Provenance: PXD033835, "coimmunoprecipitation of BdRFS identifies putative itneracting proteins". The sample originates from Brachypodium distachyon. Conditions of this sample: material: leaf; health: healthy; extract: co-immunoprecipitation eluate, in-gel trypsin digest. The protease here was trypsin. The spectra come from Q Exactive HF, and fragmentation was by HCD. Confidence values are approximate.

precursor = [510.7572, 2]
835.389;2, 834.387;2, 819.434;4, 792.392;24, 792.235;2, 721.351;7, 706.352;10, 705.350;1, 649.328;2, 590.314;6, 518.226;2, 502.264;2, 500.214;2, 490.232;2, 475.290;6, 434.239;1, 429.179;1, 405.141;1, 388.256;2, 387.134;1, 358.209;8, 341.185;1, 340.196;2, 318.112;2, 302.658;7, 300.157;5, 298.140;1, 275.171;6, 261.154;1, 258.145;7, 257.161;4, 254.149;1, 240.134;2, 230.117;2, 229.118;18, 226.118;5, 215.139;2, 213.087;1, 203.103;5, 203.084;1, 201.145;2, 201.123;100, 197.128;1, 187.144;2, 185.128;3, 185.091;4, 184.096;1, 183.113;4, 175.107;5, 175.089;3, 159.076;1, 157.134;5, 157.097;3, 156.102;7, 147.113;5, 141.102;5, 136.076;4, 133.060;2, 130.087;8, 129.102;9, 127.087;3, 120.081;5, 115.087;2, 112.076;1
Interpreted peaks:
- y1-H2O, 129.10
- y1-NH3, 130.09
- y1, 147.11
- IA-CO internal, 157.13
- AM-CO internal, 175.09
- IA internal, 185.13
- a2, 201.12
- AM internal, 203.08
- b2, 229.12
- y2-H2O, 257.16
- y2-NH3, 258.15
- y2, 275.17
- b3, 300.16
- AMD internal, 318.11
- y3, 388.26
- AMDS internal, 405.14
- y4, 475.29
- y5, 590.31
- y6, 721.35
- y7, 792.39
Proposed peptide: DIAMDSLQK
Certainty: 0.99
PTMs: none; Calculated monoisotopic mass: 1019.4957 Da; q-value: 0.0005; Species: Brachypodium distachyon; Neutral mass: 1019.500 Da; Stretches of unproven order: D1-I2